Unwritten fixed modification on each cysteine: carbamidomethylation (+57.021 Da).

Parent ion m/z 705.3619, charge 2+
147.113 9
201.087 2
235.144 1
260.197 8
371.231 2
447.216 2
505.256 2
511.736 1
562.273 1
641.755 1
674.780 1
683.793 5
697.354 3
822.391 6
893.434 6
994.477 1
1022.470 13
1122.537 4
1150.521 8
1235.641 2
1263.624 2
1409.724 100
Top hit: RYGQGPYAEQLK
Chance of being right: 0.99
Mods: none
Error: -0.5 ppm
Matched intensity: 91%
Bonds covered: 7 of 11
Organism: Caenorhabditis elegans
Peak annotations: y1 147.113, y2 260.197, b4 505.256, b5 562.273, b7 822.391, b8 893.434, b8^2 447.216, b9 1022.470, b9^2 511.736, b10 1150.521, b11 1263.624, y3-NH3 371.231, a9 994.477, a10 1122.537, prec 1409.724

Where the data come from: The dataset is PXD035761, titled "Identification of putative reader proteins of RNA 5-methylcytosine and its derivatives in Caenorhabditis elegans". The sample analysed here came from Caenorhabditis elegans. Experimental condition: material: whole worm lysate, RNA bait pulldown; time: gravid adult; medium: NGM plates with E. coli HB101. Protein cleavage by trypsin. MS used: Q Exactive. These are deconvoluted peaks, so an ion of higher charge, the precursor included, can appear at its 1+ m/z.